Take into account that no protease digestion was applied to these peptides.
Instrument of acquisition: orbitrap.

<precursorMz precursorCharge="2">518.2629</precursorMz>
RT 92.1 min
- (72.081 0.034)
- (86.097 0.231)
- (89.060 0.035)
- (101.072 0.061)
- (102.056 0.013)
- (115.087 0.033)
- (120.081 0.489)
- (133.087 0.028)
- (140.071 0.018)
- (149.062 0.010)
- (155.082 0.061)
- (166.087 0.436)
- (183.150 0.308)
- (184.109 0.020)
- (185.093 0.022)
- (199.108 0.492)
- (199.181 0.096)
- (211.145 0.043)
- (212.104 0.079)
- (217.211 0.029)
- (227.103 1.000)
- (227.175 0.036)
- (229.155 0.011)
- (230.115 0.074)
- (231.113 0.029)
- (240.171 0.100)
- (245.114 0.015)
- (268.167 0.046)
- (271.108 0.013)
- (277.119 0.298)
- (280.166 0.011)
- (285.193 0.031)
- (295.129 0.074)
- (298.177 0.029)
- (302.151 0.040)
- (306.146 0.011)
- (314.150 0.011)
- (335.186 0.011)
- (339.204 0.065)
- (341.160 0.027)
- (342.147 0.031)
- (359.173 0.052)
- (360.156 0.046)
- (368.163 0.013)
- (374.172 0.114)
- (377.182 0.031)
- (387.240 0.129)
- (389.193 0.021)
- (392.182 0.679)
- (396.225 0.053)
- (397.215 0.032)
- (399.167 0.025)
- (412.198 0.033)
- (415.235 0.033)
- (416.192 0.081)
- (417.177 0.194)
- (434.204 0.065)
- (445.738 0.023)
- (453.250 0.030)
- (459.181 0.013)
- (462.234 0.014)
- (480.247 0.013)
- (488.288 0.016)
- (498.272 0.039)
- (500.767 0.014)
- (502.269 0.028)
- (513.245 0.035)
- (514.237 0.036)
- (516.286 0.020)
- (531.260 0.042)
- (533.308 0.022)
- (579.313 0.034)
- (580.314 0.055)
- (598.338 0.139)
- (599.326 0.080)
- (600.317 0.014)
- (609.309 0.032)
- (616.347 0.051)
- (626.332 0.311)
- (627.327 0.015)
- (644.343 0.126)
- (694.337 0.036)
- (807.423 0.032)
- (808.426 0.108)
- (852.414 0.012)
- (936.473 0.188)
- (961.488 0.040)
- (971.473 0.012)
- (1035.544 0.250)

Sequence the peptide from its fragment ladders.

Precursor (2+) at m/z 518.2629: neutral mass 1034.511 Da.

With water plus a proton (19.018) as the starting point, the y ladder from the C-terminus reads:
y1 166.087: +147.069 = F
y2 295.129: +129.042 = E
y3 392.182: +97.053 = P
Step from the final y ion to the whole peptide (MH+): 643.34 = a gap, not read here

We read the b series from the N-terminus, starting from a proton (1.007):
b2 230.115: +229.108 = tentatively Q + T, order unknown
b3 377.182: +147.067 = F
b4 434.204: +57.022 = G
b5 531.260: +97.056 = P
b6 644.343: +113.083 = L/I
Beyond the last b ion, up to the whole peptide (MH+, less water): 373.16 = a gap, not read here

These singly charged ions give only part of the sequence: (229.108 Da)FGPLPEF. Each L may be isoleucine.

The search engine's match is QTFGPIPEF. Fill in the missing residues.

229.108 Da is QT, whose residues add up to 229.106.
Total: 1034.507 Da calculated, 1034.511 Da from the precursor.

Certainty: 99%
Labelled peaks:
ion	m/z
Imm-L/I	86.10
a(1)	101.07
Imm-E	102.06
Imm-F	120.08
internal GP	155.08
y(1)	166.09
internal PI-CO	183.15
internal PE-CO	199.11
internal PI	211.15
b(2)-H2O	212.10
internal PE	227.10
b(2)	230.12
internal GPI	268.17
y(2)-H2O	277.12
y(2)	295.13
internal FGP	302.15
internal TFG	306.15
b(3)-H2O	359.17
b(3)-NH3	360.16
y(3)-H2O	374.17
b(3)	377.18
y(3)	392.18
internal FGPI	415.24
b(4)-H2O	416.19
b(4)-NH3	417.18
b(4)	434.20
b(5)-H2O	513.25
b(5)-NH3	514.24
b(5)	531.26
a(6)	616.35
b(6)-H2O	626.33
b(6)	644.34